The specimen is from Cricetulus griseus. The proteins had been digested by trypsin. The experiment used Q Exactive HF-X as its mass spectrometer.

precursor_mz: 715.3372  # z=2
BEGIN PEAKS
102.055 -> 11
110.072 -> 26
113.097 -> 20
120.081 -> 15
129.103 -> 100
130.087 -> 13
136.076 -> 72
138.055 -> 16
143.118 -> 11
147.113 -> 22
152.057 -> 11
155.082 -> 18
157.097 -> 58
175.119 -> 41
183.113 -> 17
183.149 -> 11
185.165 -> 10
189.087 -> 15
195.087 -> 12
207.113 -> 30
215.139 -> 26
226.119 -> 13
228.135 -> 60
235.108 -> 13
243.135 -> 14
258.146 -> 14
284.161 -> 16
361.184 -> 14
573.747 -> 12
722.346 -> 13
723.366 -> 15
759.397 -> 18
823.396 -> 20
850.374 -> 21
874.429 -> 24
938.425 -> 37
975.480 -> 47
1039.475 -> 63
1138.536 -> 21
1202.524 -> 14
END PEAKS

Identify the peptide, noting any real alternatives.
  GVAYTN(+0.98)TTM(+15.99)LGER, 0.99

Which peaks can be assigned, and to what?
E immonium at 102.06; a2 at 129.10; Y immonium at 136.08; b2 at 157.10; y1 at 175.12; internal-AY-CO at 207.11; b3 at 228.14; internal-AY at 235.11; y3 at 361.18; y6 at 722.35; y7-CH4SO at 759.40; y7 at 823.40; y8-CH4SO at 874.43; y8 at 938.43; y9-CH4SO at 975.48; y9 at 1039.48; y10-CH4SO at 1138.54

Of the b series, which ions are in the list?
b2 and b3.